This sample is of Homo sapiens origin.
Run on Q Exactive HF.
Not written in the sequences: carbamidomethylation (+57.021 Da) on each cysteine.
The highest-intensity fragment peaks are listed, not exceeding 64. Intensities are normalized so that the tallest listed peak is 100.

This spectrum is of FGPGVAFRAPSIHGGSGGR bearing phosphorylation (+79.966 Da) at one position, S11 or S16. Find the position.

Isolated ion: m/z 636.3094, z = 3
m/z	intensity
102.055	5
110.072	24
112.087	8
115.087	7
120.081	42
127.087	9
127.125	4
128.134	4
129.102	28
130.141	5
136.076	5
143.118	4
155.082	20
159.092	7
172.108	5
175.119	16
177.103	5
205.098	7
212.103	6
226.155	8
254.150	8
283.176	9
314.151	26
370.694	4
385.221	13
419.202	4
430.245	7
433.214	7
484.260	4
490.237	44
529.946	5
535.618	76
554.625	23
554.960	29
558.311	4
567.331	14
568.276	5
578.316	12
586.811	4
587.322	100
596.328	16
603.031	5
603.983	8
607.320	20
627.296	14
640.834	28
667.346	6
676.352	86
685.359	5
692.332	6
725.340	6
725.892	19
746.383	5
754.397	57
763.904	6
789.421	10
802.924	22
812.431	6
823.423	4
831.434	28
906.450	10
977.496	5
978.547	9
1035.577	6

The modification is assigned to S11: FGPGVAFRAPS(ph)IHGGSGGR. The modification must be on S11, not on S16, to fit y7++ at 314.151, y6+ at 490.237 and y7+ at 627.296.

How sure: firm, 99%
Fragment annotation: {"y1+": 175.119, "y5+": 433.214, "y6+": 490.237, "y7+": 627.296, "y7++": 314.151, "y8++": 370.694, "y14++": 725.340, "y17+++": 568.276, "b2+": 205.098, "b7+": 676.352, "y10-H3PO4+": 906.450, "y11-H3PO4+": 977.496, "y15-H3PO4++": 725.892, "y16-H3PO4++": 754.397, "y17-H3PO4++": 802.924, "y18-H3PO4++": 831.434, "a2+": 177.103, "int(GP-CO)": 127.087, "int(GP)": 155.082, "int(GPG)": 212.103, "int(PGV)": 254.150, "immonium H": 110.072, "immonium R-NH3": 112.087, "immonium F": 120.081}